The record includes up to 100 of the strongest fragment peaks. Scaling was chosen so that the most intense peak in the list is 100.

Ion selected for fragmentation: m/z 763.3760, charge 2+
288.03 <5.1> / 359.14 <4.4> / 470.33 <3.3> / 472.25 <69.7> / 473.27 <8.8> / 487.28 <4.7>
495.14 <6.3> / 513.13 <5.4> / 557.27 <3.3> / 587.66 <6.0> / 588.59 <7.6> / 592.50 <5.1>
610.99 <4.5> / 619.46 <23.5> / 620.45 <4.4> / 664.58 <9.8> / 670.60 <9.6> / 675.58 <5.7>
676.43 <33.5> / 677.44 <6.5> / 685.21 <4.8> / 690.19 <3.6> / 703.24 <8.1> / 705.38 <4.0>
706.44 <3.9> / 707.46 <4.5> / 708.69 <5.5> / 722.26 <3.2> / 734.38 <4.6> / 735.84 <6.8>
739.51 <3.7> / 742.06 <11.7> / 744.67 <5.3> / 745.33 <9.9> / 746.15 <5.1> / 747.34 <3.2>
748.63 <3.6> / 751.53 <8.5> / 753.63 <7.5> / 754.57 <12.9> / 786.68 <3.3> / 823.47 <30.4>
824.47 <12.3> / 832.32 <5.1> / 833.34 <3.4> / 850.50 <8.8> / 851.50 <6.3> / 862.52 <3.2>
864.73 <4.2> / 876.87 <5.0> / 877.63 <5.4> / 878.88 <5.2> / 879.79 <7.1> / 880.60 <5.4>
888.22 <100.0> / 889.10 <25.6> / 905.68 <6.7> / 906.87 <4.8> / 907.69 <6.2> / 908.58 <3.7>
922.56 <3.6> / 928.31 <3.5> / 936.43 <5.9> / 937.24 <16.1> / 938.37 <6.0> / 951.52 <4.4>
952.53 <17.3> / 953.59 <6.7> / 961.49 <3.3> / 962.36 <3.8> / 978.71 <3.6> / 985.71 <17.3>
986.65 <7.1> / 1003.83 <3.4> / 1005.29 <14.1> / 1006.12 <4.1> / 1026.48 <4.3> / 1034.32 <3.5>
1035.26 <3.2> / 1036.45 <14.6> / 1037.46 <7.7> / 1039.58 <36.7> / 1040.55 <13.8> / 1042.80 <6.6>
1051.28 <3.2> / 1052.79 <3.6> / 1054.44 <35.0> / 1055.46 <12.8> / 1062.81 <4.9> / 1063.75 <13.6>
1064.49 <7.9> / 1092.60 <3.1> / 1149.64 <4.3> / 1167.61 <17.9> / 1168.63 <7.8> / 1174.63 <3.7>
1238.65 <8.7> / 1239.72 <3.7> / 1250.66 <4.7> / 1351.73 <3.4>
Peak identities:
ion	m/z
y4	472.25
y5 +F	619.46
y6 +G	676.43
y7 +F	823.47
y8 +E	952.53
y9 +S	1039.58
y10 +Q	1167.61
y11 +A	1238.65
b4	359.14
b5 +Q	487.28
b7 +SE	703.24
b8 +F	850.50
b10 +GF	1054.44
b12 +PV	1250.66
b13 +T	1351.73
y10-H2O	1149.64
b5-NH3	470.33
b6-NH3	557.27
b8-H2O	832.32
b10-H2O	1036.45
a10	1026.48
prec-H2O++	754.57
y4 iso1	473.27
y5 iso1	620.45
y6 iso1	677.44
y7 iso1	824.47
y8 iso1	953.59
y9 iso1	1040.55
b10 iso1	1055.46
y10 iso1	1168.63
y11 iso1	1239.72
Best match: MGVAQSEFGFPVTR
Estimated probability: 0.99
Theoretical neutral mass: 1524.7395 Da
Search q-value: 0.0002
Measured neutral mass: 1524.737 Da
Stretches of unproven order: M1-V3, P11-V12

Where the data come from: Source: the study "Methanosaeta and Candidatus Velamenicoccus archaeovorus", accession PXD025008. The protease used was trypsin. Acquisition details: instrument LTQ Orbitrap Velos, fragmentation CID. The fragment scans are low resolution (about ±0.5 m/z).